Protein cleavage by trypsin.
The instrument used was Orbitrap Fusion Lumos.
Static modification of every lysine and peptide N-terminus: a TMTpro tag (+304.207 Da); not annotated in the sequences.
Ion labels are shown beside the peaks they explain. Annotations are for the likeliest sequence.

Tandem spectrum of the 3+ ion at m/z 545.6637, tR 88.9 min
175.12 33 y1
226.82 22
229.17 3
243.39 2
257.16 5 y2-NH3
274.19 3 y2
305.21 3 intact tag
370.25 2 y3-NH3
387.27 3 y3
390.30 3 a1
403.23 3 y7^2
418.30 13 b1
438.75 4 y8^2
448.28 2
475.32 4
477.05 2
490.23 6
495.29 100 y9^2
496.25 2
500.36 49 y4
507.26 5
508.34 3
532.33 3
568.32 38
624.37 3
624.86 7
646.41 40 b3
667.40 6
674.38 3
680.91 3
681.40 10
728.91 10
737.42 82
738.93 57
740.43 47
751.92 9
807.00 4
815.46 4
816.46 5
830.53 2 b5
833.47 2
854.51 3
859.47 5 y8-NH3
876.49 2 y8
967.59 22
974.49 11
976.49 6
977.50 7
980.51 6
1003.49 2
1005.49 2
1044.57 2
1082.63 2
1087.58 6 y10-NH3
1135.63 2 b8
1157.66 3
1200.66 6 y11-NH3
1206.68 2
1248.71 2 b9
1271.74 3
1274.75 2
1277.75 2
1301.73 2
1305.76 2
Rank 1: LLDLAAPDIIVR plus a sodium ion in place of a proton (+21.982 Da), site not determined (0.90)
Neutral mass: 1633.969 Da